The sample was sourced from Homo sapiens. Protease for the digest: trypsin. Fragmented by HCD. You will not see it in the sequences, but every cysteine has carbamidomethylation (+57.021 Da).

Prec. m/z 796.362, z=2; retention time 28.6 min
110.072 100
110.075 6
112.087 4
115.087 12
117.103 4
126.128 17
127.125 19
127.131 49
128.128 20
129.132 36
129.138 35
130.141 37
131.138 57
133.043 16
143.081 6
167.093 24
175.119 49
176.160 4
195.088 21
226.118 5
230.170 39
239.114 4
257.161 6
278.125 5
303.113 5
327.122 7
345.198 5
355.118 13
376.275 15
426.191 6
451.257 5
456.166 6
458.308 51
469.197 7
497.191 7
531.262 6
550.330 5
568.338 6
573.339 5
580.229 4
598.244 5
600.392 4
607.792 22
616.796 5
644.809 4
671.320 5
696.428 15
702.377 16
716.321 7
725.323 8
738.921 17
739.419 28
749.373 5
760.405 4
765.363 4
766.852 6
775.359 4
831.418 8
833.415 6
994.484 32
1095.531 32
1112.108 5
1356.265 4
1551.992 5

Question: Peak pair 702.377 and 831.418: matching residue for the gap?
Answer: Subtraction gives 129.041, which matches the residue mass of glutamate (E) (129.043).

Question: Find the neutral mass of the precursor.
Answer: Neutral mass = 2 × (m/z − 1.00728) = 1590.709 Da.

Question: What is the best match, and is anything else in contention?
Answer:
  [Carbamyl]-VCGHTYEEDAIVR, probability 99%

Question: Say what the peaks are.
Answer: imm. H (110.072), imm. R-NH3 (112.087), a1 (115.087), imm. C(cam) (133.043), b1 (143.081), y1 (175.119), y2-NH3 (257.161), b2 (303.113), int CGH (355.118), int CGHT (456.166), y4 (458.308), a4 (469.197), b4 (497.191), y5 (573.339), b5-H2O (580.229), b5 (598.244), y10-H2O++ (607.792), y10++ (616.796), y6 (702.377), y12-H2O++ (716.321), y12++ (725.323), y7 (831.418), y8 (994.484), y9 (1095.531)

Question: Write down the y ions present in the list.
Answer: y1, y4, y5, y6, y7, y8, y9, y10 and y12.

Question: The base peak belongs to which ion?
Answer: For m/z 110.072, the assignment is imm. H: the immonium ion of histidine.

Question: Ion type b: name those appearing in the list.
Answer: b1, b2, b4 and b5.

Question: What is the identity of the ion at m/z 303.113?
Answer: At m/z 303.113 the ion is b2, which denotes the first 2 residues (VC), charge 1+.